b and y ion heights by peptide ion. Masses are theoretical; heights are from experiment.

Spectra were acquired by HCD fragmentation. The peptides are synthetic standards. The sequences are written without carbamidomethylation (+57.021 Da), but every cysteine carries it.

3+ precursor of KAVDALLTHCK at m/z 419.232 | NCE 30
> 545.250 100 (y4)
> 307.143 74 (y2)
> 485.272 61 (b5)
> 658.334 59 (y5)
> 444.202 54 (y3)
> 598.356 52 (b6)
> 414.235 19 (b4)
> 273.129 17 (y4^2)
> 957.482 17 (y8)
> 329.671 11 (y5^2)
> 771.418 10 (y6)
> 299.208 10 (b3)
> 222.605 9 (y3^2)
> 564.298 9 (y10^2)
> 386.213 8 (y6^2)
> 147.113 8 (y1)
> 479.245 7 (y8^2)
> 842.455 6 (y7)
> 711.440 6 (b7)
> 421.731 5 (y7^2)
> 528.779 5 (y9^2)
> 200.139 4 (b2)
> 406.747 1 (b8^2)

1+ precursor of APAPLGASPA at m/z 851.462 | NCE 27
> 612.335 100 (y7)
> 665.362 88 (b8)
> 578.330 57 (b7)
> 507.293 29 (b6)
> 450.271 23 (b5)
> 683.372 16 (y8)
> 780.425 8 (y9)
> 337.187 6 (b4)
> 187.108 6 (y2)
> 169.097 5 (b2)
> 240.134 5 (b3)
> 762.414 5 (b9)
> 274.140 4 (y3)
> 402.198 2 (y5)
> 515.282 2 (y6)

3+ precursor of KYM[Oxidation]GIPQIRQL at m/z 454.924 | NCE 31
> 754.457 100 (y6)
> 377.732 90 (y6^2)
> 529.346 79 (y4)
> 657.404 73 (y5)
> 496.222 46 (b4)
> 416.262 44 (y3)
> 609.307 37 (b5)
> 132.102 21 (y1)

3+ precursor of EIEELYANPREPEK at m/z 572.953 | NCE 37
> 755.405 100 (y6)
> 940.485 89 (y8)
> 869.448 56 (y7)
> 552.278 55 (y9^2)
> 470.746 44 (y8^2)
> 1103.548 42 (y9)
> 608.820 27 (y10^2)
> 147.113 27 (y1)
> 243.134 22 (b2)
> 435.227 20 (y7^2)
> 372.177 19 (b3)
> 373.208 18 (y3)
> 378.206 13 (y6^2)
> 673.341 13 (y11^2)
> 1216.632 11 (y10)
> 737.862 5 (y12^2)
> 658.352 4 (y5)
> 502.251 3 (y4)

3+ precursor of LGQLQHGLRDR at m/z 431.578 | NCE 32
> 590.321 100 (y10^2)
> 497.781 31 (y8^2)
> 175.119 26 (y1)
> 561.810 18 (y9^2)
> 441.239 13 (y7^2)
> 377.209 11 (y6^2)
> 171.113 7 (b2)
> 299.171 6 (b3)
> 308.680 4 (y5^2)
> 290.146 2 (y2)
> 753.411 2 (y6)
> 616.353 2 (y5)
> 559.807 1 (b10^2)
> 881.470 1 (y7)
> 734.394 1 (b7)

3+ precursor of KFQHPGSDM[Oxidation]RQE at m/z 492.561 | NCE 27
> 468.198 100 (y8^2)
> 148.060 43 (y1)
> 541.288 43 (b4)
> 674.291 34 (y11^2)
> 579.255 10 (y4)
> 935.389 9 (y8)
> 449.214 9 (b8^2)
> 536.727 9 (y9^2)
> 348.185 6 (b6^2)
> 781.315 6 (y6)
> 838.336 6 (y7)
> 600.757 5 (y10^2)
> 271.148 5 (b4^2)
> 694.282 2 (y5)

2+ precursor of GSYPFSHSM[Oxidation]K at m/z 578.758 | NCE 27
> 425.200 100 (y7^2)
> 849.392 78 (y7)
> 506.731 33 (y8^2)
> 752.340 13 (y6)
> 605.271 11 (y5)
> 381.180 5 (y3)
> 518.239 4 (y4)
> 308.124 4 (b3)
> 1012.456 3 (y8)
> 550.247 2 (y9^2)
> 147.113 2 (y1)
> 145.061 2 (b2)
> 294.148 2 (y2)
> 405.177 2 (b4)
> 1010.404 2 (b9)
> 376.673 1 (y6^2)
> 776.336 1 (b7)
> 863.368 1 (b8)
> 639.277 1 (b6)
> 505.705 1 (b9^2)

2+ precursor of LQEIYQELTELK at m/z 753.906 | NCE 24
> 242.150 100 (b2)
> 371.193 70 (b3)
> 1265.662 69 (y10)
> 1023.536 60 (y8)
> 1136.620 26 (y9)
> 484.277 22 (b4)
> 860.472 21 (y7)
> 490.287 16 (y4)
> 732.414 15 (y6)
> 697.364 11 (y11^2)
> 260.197 10 (y2)
> 603.371 9 (y5)
> 147.113 8 (y1)
> 389.239 7 (y3)
> 647.340 5 (b5)
> 904.441 3 (b7)
> 512.271 3 (y8^2)
> 1017.525 2 (b8)
> 775.398 2 (b6)
> 633.335 2 (y10^2)
> 1118.573 1 (b9)
> 1360.699 1 (b11)
> 1393.721 1 (y11)
> 568.814 1 (y9^2)
> 430.740 1 (y7^2)

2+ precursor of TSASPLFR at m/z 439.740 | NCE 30
> 690.393 100 (y6)
> 532.324 76 (y4)
> 619.356 64 (y5)
> 189.087 34 (b2)
> 777.425 29 (y7)
> 266.666 21 (y4^2)
> 175.119 11 (y1)
> 310.182 9 (y5^2)
> 260.124 5 (b3)
> 435.271 5 (y3)
> 322.187 5 (y2)
> 347.156 4 (b4)

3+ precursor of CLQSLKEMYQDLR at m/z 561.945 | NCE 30
> 288.203 100 (y2)
> 705.856 43 (y11^2)
> 954.435 39 (y7)
> 694.352 37 (y5)
> 531.289 37 (y4)
> 641.827 32 (y10^2)
> 274.122 31 (b2)
> 825.392 29 (y6)
> 175.119 27 (y1)
> 403.230 18 (y3)
> 1082.530 18 (y8)
> 762.398 17 (y12^2)
> 541.769 17 (y8^2)
> 859.434 13 (b7)
> 990.475 7 (b8)
> 402.181 6 (b3)
> 430.221 5 (b7^2)

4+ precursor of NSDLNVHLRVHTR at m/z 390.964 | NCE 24
> 566.328 100 (y9^2)
> 415.583 99 (y10^3)
> 391.243 60 (y6^2)
> 459.773 51 (y7^2)
> 509.307 50 (y8^2)
> 377.888 46 (y9^3)
> 453.925 32 (y11^3)
> 622.870 29 (y10^2)
> 175.119 28 (y1)
> 482.936 25 (y12^3)
> 339.874 19 (y8^3)
> 306.851 19 (y7^3)
> 680.384 9 (y11^2)
> 390.685 9 (b7^2)
> 202.082 8 (b2)
> 334.701 7 (y5^2)
> 512.294 6 (y4)
> 276.167 4 (y2)

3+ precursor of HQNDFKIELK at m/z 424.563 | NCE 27
> 495.195 100 (b4)
> 389.239 87 (y3)
> 389.247 87 (y6^2)
> 502.324 54 (y4)
> 260.197 42 (y2)
> 642.263 28 (b5)
> 506.746 24 (b8^2)
> 147.113 24 (y1)
> 630.419 20 (y5)
> 266.125 18 (b2)
> 315.713 8 (y5^2)
> 442.225 8 (b7^2)
> 770.358 8 (b6)
> 563.288 6 (b9^2)
> 380.168 6 (b3)
> 567.811 5 (y9^2)
> 503.782 2 (y8^2)
> 385.683 2 (b6^2)
> 777.487 2 (y6)
> 1012.485 1 (b8)
> 251.665 1 (y4^2)
> 883.442 1 (b7)
> 892.514 1 (y7)
> 446.761 1 (y7^2)

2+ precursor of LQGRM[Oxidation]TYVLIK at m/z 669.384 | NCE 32
> 147.113 100 (y1)
> 1078.571 70 (b9)
> 260.197 58 (y2)
> 965.487 46 (b8)
> 483.247 27 (b8^2)
> 433.713 22 (b7^2)
> 373.281 19 (y3)
> 1191.655 16 (b10)
> 866.419 14 (b7)
> 242.150 5 (b2)